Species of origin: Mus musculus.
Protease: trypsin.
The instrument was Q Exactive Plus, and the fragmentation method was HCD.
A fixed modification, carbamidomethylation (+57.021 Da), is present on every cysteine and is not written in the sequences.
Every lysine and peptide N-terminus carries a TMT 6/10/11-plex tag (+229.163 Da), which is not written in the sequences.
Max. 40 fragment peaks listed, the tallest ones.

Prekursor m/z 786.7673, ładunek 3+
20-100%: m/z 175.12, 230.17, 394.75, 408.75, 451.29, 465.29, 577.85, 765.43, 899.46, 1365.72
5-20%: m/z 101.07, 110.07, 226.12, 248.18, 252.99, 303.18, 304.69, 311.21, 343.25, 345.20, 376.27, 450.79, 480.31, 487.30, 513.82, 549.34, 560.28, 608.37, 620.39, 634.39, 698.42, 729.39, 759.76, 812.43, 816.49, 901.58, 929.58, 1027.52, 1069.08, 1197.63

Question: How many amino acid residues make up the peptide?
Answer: Residue count: 17.

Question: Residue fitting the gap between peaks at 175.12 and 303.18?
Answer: The residue mass of glutamine (Q) is 128.06, which matches the gap of 128.06.

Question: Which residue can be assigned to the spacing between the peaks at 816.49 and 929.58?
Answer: The two peaks differ by 113.09; this matches leucine or isoleucine (L/I), residue mass 113.08.

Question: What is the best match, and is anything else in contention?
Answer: DKNIPAGLQSM[Oxidation]NQALQR
Estimated confidence: 0.99
Alternatives: nothing close

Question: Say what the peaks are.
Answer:
465.29: b4²⁺
408.75: b3²⁺
765.43: precursor-CH4SO³⁺
230.17: whole tag
577.85: b7²⁺
1365.72: y13-CH4SO
175.12: y1
899.46: y8-CH4SO
549.34: b6²⁺
634.39: b8²⁺
698.42: b9²⁺
345.20: b1
816.49: b3
1027.52: y9-CH4SO
901.58: a4
929.58: b4
101.07: imm(Q)
1197.63: y11-CH4SO
226.12: int PAG
513.82: b5²⁺
729.39: y6
812.43: y7-CH4SO
487.30: y4
303.18: y2